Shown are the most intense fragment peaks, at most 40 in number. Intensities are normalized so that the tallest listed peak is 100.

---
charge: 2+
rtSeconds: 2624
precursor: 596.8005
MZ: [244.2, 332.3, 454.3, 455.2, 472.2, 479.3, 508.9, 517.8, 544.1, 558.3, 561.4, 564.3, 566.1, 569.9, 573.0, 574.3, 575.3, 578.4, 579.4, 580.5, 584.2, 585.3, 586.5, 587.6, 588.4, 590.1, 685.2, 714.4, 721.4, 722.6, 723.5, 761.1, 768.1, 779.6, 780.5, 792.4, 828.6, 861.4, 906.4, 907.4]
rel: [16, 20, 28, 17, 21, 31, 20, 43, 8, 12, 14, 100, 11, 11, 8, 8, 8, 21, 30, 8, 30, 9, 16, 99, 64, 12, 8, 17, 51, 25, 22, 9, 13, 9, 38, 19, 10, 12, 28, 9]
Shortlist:
#1 ASQNAELFNAK (0.99)
Modifications: none
Elemental formula: C51H81N15O18
Error: -1.6 ppm
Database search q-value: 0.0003
Measured neutral mass: 1191.586 Da
Residues the ladder does not order: E6-L7, N9-K11
What each peak is: y3 332.3, b5 472.2, y4 479.3, y9(2+) 517.8, y10(2+) 561.4, b6-17 584.2, b6-17+i 585.3, p-18(2+) 587.6, b7 714.4, y6 721.4, y7 792.4, b8 861.4, y8 906.4, y8+i 907.4

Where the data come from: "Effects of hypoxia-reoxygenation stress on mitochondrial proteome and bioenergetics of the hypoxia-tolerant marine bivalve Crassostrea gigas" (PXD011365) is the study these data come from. Source species: Magallana gigas. Conditions of this sample: material: gill mitochondria; extract: phosphoprotein-enriched mitochondrial proteins. Protease used: trypsin. Peptide fragmentation: CID. Low-resolution MS/MS; allow 0.5 m/z on fragment masses.